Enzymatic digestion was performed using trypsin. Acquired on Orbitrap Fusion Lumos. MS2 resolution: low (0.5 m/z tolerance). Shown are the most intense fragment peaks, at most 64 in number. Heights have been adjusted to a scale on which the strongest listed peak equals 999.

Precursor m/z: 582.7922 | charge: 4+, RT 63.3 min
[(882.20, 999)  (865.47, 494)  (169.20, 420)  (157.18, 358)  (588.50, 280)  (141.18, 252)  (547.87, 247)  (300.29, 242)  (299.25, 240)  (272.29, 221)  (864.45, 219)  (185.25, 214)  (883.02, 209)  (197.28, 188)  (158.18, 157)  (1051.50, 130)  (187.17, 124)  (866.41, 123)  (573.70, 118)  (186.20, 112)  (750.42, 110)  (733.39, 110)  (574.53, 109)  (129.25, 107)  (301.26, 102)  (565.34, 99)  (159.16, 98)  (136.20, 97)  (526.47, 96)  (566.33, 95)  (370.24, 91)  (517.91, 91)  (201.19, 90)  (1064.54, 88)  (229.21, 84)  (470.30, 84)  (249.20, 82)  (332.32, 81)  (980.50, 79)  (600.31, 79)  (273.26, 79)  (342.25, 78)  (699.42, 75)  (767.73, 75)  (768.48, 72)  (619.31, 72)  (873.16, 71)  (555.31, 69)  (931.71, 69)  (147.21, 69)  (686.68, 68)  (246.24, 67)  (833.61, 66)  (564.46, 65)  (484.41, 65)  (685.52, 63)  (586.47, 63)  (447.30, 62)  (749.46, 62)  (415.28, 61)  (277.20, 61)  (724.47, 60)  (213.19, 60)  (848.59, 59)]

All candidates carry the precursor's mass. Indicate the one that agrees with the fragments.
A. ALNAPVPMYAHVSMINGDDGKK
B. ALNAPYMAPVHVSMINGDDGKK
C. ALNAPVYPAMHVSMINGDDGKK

A - ALNAPVPMYAHVSMINGDDGKK. Per candidate, the matched b and y ions number 16 for A, 10 for B and 13 for C.

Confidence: high, 99%
Assigned peaks: 147.21 y1 | 332.32 y3 | 447.30 y4 | 619.31 y6 | 733.39 y7 | 1064.54 y10 | 686.68 y13++ | 833.61 y15++ | 882.20 y16++ | 588.50 y16+++ | 931.71 y17++ | 185.25 b2 | 299.25 b3 | 370.24 b4 | 873.16 y16-H2O++ | 157.18 a2 | 342.25 a4 | 136.20 imm Y